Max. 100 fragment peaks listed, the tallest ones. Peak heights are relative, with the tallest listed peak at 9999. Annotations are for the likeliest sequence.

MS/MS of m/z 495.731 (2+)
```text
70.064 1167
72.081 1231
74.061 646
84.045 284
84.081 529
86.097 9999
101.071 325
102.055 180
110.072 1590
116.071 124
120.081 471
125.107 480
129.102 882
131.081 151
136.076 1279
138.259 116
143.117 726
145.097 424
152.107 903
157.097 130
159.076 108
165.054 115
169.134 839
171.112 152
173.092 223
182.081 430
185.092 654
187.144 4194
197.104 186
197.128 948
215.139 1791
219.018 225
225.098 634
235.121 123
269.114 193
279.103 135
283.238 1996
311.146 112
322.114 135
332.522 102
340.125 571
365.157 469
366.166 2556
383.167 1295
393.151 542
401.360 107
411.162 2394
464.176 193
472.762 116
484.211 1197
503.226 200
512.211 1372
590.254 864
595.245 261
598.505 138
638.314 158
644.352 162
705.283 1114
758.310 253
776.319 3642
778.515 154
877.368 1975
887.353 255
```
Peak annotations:
  182.081 y1+ +Y
  269.114 y2+ +S
  366.166 y3+ +P
  503.226 y4+ +H
  590.254 y5+ +S
  705.283 y6+ +D
  776.319 y7+ +A
  877.368 y8+ +T
  215.139 b2+ +LT
  758.310 y7-H2O+
  197.128 b2-H2O+
  187.144 a2+
  145.097 internal TA-CO
  157.097 internal PS-CO
  173.092 internal TA
  185.092 internal PS
  197.104 internal SH-CO
  225.098 internal SH
  235.121 internal HP
  322.114 internal DSH-H2O
  340.125 internal DSH
  411.162 internal ADSH
  70.064 immonium P
  74.061 immonium T
  86.097 immonium L/I
  110.072 immonium H
  136.076 immonium Y
Possible identities:
- LTADSHPSY, 99%
Chemical formula: C43H63N11O16; Calculated monoisotopic mass: 989.4454 Da; Matched intensity: 70%; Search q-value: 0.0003; Taxon: Homo sapiens; Observed mass: 989.447 Da; Residues whose order the peaks leave open: none

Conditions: organism=Homo sapiens. Recorded for this sample: extract: MHC class I immunoprecipitated peptides. The peptides under study were measured in the absence of a protease digestion step. Source instrument: orbitrap.